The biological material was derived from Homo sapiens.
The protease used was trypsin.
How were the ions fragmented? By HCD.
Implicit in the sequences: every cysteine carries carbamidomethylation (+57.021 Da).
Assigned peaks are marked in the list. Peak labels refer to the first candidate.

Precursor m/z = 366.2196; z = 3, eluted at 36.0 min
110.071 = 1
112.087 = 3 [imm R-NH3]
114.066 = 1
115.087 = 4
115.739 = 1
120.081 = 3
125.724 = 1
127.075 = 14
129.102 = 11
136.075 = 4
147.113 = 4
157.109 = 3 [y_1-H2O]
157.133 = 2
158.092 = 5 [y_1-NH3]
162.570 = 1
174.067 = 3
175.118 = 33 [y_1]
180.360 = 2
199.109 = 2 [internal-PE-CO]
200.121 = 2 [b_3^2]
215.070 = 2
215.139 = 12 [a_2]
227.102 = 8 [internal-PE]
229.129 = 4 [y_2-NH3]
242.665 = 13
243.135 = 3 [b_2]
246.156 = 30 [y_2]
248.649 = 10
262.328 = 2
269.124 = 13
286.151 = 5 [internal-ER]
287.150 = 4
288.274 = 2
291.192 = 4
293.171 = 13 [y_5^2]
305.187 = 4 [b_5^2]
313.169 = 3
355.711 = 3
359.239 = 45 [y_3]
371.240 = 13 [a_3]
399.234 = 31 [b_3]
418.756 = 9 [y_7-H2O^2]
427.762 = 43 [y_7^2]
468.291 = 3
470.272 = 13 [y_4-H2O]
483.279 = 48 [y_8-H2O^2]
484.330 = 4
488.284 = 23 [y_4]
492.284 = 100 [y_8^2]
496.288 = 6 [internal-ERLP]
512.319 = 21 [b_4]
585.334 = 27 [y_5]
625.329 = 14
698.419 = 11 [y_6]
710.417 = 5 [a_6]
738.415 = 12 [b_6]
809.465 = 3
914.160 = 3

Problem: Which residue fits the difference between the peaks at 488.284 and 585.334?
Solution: The step is 97.050; proline (P) has residue mass 97.053 and matches it.

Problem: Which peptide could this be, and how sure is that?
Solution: LERLPELAR
How sure: 0.99
Also possible: none in contention

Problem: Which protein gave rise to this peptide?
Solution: DNA replication factor Cdt1 (CDT1, Q9H211), residues 451 to 459.

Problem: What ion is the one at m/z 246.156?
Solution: The ion observed at m/z 246.156 is y_2. It represents the last 2 residues (AR), charge 1+.